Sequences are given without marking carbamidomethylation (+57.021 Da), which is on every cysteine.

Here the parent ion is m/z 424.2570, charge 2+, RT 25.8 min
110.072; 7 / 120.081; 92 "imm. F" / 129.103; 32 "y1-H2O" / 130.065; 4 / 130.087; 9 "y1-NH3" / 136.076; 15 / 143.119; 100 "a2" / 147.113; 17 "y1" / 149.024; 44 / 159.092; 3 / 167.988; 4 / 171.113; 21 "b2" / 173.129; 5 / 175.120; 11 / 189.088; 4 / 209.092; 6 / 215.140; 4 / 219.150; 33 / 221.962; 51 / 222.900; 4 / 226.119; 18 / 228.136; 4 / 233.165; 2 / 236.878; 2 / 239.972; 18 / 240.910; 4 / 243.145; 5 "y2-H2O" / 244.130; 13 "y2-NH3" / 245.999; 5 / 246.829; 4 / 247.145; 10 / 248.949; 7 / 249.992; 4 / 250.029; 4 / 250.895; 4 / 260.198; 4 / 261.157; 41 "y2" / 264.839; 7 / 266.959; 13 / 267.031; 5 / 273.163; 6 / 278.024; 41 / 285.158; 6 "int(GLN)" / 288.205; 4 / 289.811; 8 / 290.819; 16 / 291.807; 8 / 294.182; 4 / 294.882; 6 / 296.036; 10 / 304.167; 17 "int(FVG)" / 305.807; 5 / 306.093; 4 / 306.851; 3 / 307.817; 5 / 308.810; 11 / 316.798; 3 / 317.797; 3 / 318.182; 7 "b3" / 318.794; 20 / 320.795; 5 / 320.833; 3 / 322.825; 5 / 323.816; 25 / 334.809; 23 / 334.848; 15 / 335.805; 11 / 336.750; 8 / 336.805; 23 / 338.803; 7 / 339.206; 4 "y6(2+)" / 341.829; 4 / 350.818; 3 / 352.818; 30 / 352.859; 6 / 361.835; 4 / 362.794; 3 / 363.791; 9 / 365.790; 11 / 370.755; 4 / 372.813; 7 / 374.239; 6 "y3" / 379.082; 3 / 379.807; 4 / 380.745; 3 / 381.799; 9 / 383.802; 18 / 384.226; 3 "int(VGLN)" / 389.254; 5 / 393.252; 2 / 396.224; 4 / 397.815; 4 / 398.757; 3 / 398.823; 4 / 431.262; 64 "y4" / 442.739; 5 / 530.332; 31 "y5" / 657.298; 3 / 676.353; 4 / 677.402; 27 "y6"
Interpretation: GLFVGLNK - 0.99
Chemical formula: C40H66N10O10
Calculated mass: 846.4963 Da
Cleavages seen: 6 of 7
Observed mass: 846.499 Da
Cleavage: one end was not made by the enzyme
Order not shown by the fragments: G1-L2

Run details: The specimen is from Arabidopsis thaliana. The study profiles proteins interacting with the receptor kinase FERONIA in Arabidopsis using pupylation-based proximity tagging (PUP-IT) with FLAG-PupE enrichment. Protoplasts transiently expressing FER-PafA (or PafA alone) and seedlings or flowers of an estradiol-inducible PUP-IT FER transgenic line (estradiol versus DMSO) were analysed in triplicate. The sample: strain: Col-0; extract: anti-FLAG immunoprecipitation of pupylated proteins. Proteolysis was carried out with trypsin. Spectra from Orbitrap Fusion Lumos, fragmentation method HCD.